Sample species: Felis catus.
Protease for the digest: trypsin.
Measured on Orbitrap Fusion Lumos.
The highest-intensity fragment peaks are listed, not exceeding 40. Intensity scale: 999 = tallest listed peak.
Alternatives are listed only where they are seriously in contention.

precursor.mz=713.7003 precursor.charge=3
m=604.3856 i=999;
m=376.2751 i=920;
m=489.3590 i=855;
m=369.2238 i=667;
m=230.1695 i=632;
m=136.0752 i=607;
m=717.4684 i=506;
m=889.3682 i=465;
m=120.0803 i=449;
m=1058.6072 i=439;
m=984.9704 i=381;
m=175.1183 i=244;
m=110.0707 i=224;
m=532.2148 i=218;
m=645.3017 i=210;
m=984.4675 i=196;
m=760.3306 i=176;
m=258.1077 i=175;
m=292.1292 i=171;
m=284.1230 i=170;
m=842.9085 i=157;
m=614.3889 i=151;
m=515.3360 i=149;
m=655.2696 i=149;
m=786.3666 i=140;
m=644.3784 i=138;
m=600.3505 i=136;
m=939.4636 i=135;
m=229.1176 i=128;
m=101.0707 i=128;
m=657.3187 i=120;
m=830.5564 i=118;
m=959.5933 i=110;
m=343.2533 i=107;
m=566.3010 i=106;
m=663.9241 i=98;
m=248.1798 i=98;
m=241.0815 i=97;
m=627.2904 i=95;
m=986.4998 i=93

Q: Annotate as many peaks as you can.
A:
* 376.2751 = y1
* 489.3590 = y2
* 604.3856 = y3
* 717.4684 = y4
* 830.5564 = y5
* 959.5933 = y6
* 532.2148 = b4
* 645.3017 = b5
* 760.3306 = b6
* 889.3682 = b7
* 627.2904 = b5-H2O
* 229.1176 = int LD
* 258.1077 = int QE
* 292.1292 = int YQ
* 101.0707 = imm. Q
* 136.0752 = imm. Y
* 230.1695 = whole tag

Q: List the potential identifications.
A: M[Oxidation]QQQLDEYQELLDIK[TMT6plex] [secure]

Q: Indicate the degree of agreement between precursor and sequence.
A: The computed m/z is 713.6996; the error is therefore +1.0 ppm.

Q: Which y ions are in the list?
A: y1, y2, y3, y4, y5 and y6.